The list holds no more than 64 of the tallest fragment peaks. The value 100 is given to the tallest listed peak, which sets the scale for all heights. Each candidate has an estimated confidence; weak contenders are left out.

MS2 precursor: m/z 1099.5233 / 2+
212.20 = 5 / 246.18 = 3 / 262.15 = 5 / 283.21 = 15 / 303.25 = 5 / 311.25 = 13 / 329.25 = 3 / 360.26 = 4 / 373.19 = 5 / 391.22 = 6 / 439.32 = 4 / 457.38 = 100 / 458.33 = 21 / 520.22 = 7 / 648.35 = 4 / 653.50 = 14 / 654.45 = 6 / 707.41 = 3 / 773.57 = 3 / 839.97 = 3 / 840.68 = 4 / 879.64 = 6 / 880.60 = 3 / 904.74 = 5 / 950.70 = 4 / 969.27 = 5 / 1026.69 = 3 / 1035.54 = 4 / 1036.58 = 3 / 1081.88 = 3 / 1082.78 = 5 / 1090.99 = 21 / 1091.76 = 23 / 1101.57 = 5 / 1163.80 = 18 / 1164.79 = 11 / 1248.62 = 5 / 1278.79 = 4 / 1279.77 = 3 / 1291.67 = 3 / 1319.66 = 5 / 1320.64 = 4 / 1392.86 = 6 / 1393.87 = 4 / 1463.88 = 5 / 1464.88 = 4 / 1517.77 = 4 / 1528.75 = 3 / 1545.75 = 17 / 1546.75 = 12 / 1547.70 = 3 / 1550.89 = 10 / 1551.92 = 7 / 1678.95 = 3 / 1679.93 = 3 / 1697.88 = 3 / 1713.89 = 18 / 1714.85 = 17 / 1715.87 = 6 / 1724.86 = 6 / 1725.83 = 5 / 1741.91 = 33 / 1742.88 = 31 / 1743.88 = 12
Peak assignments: 246.18: y_2; 303.25: y_3; 360.26: y_4; 457.38: y_5; 653.50: y_7; 879.64: y_9; 950.70: y_10; 1163.80: y_12; 1278.79: y_13; 1392.86: y_14; 1463.88: y_15; 1550.89: y_16; 1678.95: y_17; 839.97: y_17^2+; 904.74: y_18^2+; 969.27: y_19^2+; 262.15: b_2; 391.22: b_3; 520.22: b_4; 648.35: b_5; 1035.54: b_9; 1248.62: b_11; 1319.66: b_12; 1545.75: b_14; 1741.91: b_16; 439.32: y_5-H2O; 373.19: b_3-H2O; 1528.75: b_14-NH3; 1724.86: b_16-NH3; 707.41: a_6; 1291.67: a_12; 1517.77: a_14; 1713.89: a_16; 458.33: y_5 isotope; 654.45: y_7 isotope; 880.60: y_9 isotope; 1036.58: b_9 isotope; 1164.79: y_12 isotope; 1279.77: y_13 isotope; 1320.64: b_12 isotope; 1393.87: y_14 isotope; 1464.88: y_15 isotope; 1546.75: b_14 isotope; 1551.92: y_16 isotope; 1679.93: y_17 isotope; 1725.83: b_16-NH3 isotope; 1742.88: b_16 isotope
Likeliest peptide: C(cam)TEEQSANDGRAPEPVPGGVK, 0.90
PTMs: carbamidomethylation on C1 | Molecular formula: C89H144N28O35S | Calculated mass: 2197.0070 Da | Share of listed intensity explained: 75% | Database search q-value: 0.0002 | From protein: Uncharacterized protein (Tb10.389.1160, Q388Z1) | Residues: 198-218 | Protein's organism: Trypanosoma brucei

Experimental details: Material from Trypanosoma brucei was analysed. Conditions of this sample: strain: procyclic form 29-13; material: mitochondrial extract; extract: streptavidin pulldown of biotinylated proteins; genotype: RESC8-TurboID, RESC14 RNAi. Digestion was done with trypsin. Instrument: Orbitrap Fusion Lumos, HCD. Fragments were measured at unit resolution, so match them within 0.5 m/z.